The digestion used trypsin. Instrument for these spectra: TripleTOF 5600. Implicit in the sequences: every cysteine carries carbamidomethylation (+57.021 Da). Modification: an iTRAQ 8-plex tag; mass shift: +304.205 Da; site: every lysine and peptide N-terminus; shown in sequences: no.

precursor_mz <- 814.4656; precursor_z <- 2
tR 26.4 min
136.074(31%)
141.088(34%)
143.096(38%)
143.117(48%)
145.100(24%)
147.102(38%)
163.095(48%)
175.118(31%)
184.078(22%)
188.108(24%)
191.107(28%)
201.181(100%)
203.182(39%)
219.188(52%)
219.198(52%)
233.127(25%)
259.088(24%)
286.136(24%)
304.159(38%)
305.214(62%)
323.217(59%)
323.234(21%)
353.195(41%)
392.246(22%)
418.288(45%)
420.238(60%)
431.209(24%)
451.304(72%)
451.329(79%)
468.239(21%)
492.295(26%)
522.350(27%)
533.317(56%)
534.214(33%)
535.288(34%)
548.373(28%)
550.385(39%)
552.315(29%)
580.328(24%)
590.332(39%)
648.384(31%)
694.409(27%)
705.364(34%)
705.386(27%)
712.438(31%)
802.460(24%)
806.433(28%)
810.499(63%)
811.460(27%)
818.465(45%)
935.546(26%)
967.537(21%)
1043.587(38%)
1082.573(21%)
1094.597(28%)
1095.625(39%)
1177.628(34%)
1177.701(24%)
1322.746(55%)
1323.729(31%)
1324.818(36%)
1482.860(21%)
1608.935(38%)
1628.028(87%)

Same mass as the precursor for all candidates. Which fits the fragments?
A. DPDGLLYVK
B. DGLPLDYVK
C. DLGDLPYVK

Chosen: C (DLGDLPYVK).

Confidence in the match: confident, 99%
Marked peaks: 136.074 -> immonium Y, 392.246 -> a1, 420.238 -> b1, 533.317 -> b2, 550.385 -> y2, 590.332 -> b3, 705.364 -> b4, 810.499 -> y4, 818.465 -> b5, 1095.625 -> y7, 1177.628 -> b8